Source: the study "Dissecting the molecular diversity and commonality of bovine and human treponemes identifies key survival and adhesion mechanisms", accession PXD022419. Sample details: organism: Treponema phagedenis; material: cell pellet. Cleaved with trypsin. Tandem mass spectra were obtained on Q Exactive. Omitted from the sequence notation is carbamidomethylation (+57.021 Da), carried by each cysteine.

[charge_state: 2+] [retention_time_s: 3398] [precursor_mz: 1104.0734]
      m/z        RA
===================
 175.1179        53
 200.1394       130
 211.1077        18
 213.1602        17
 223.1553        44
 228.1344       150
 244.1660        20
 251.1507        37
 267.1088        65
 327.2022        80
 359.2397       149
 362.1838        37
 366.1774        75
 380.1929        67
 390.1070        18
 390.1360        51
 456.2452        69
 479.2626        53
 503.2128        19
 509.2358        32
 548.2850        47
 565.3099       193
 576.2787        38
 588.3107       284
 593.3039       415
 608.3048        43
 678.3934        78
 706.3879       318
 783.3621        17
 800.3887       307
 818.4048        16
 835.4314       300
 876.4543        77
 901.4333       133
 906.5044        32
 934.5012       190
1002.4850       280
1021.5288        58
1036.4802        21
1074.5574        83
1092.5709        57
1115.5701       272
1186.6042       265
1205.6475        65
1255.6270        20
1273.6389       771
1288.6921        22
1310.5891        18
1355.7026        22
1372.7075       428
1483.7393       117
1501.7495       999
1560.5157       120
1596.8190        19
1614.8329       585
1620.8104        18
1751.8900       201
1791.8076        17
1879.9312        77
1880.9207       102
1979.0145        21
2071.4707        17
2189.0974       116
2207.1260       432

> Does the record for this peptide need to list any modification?
The answer is no.

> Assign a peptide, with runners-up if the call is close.
NIVEHIEVSALTTPDNDLAR
P(correct): 99%

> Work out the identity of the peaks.
1501.7495 y14
1273.6389 y12
1614.8329 y15
2207.1260 precursor
1372.7075 y13
593.3039 b5
706.3879 b6
800.3887 y7
835.4314 b7
588.3107 y5
1002.4850 y9
1115.5701 y10
1186.6042 y11
1751.8900 y16
565.3099 a5
934.5012 b8
228.1344 b2
359.2397 y3
901.4333 y8
200.1394 a2
1483.7393 y14-18
1880.9207 y17
1074.5574 b10-18
327.2022 b3
678.3934 a6
876.4543 y16(2+)
366.1774 int. VEH
456.2452 b4
380.1929 int. EHI
267.1088 int. EH
1205.6475 b11
1021.5288 b9
1092.5709 b10
479.2626 int. IVEH
175.1179 y1
223.1553 int. HI-28
576.2787 b5-17
362.1838 int. EHI-18
251.1507 int. HI
906.5044 a8
509.2358 int. EHIE
1288.6921 b12-18
1255.6270 y12-18
1596.8190 y15-18
211.1077 b2-17
213.1602 int. IV
783.3621 y7-17
818.4048 b7-17

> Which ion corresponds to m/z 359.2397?
The signal at m/z 359.2397 corresponds to y3, namely the last 3 residues (LAR), charge 1+.

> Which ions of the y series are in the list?
y1, y3, y5, y7, y8, y9, y10, y11, y12, y13, y14, y15, y16 and y17.

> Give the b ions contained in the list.
b2, b3, b4, b5, b6, b7, b8, b9, b10 and b11.

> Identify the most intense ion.
The peak at m/z 1501.7495 belongs to y14, i.e. the last 14 residues (EVSALTTPDNDLAR), charge 1+.